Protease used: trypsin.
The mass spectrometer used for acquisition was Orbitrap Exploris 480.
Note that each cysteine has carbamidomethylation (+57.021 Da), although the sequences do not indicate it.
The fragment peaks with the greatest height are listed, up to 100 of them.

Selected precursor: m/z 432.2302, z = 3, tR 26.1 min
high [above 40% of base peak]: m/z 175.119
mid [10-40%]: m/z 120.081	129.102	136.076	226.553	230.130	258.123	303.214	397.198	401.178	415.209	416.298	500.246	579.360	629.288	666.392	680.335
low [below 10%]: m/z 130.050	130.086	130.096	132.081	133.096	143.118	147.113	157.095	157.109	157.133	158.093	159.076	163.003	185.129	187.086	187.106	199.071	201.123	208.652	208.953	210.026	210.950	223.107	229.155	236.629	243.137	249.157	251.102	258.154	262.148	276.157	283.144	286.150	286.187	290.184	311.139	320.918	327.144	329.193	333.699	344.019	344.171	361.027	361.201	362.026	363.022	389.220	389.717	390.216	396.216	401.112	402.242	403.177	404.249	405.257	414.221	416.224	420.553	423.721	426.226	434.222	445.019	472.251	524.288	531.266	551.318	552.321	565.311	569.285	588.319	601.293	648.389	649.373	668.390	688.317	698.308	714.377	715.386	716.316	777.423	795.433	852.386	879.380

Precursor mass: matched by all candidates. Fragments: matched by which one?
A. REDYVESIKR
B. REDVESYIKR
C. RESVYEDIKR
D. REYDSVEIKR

B

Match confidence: near certain
Assigned peaks: 136.076 = imm Y, 157.109 = y1-H2O, 158.093 = y1-NH3, 175.119 = y1, 208.652 = y3²⁺, 223.107 = internal SY-CO, 251.102 = internal SY, 258.154 = a2, 286.150 = b2, 286.187 = y2-NH3, 290.184 = y4²⁺, 303.214 = y2, 333.699 = y5²⁺, 389.220 = y6-H2O²⁺, 401.178 = b3, 416.298 = y3, 426.226 = precursor-H2O³⁺, 472.251 = a4, 500.246 = b4, 579.360 = y4, 601.293 = a5, 629.288 = b5, 666.392 = y5, 698.308 = b6-H2O, 716.316 = b6, 777.423 = y6-H2O, 795.433 = y6, 879.380 = b7